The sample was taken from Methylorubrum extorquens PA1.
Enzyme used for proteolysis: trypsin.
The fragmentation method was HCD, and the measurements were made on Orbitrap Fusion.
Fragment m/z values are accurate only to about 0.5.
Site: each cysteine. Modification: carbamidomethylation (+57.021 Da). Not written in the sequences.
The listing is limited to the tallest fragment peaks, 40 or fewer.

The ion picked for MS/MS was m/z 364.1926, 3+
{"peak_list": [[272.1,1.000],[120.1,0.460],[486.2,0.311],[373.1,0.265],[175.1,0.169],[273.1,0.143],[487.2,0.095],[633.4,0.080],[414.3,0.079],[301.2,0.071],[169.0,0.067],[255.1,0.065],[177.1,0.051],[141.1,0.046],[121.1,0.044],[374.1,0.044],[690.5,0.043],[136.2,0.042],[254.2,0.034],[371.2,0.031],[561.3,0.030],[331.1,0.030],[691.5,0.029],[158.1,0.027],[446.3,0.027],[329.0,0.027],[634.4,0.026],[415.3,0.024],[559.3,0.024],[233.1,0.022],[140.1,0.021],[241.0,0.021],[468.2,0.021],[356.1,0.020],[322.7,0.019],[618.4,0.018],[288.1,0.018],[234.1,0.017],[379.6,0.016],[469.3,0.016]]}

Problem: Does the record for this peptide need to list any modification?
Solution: Nope.

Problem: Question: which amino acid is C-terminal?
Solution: That is arginine (R).

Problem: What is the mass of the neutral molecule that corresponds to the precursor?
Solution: The m/z less the proton mass (1.00728), all multiplied by 3, is 1089.556 Da.

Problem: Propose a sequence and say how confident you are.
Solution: EGFLTRDPR - 90%

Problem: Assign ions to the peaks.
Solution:
m/z 175.1: y1
m/z 254.2: y2-H2O
m/z 169.0: b2-H2O
m/z 272.1: y2 or y4^2
m/z 120.1: Imm-F

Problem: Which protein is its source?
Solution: Small ribosomal subunit protein uS9 (rpsI, A9W606), residues 132 to 140.

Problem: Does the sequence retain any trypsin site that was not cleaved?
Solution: The enzyme failed to cut after R6, giving a count of 1.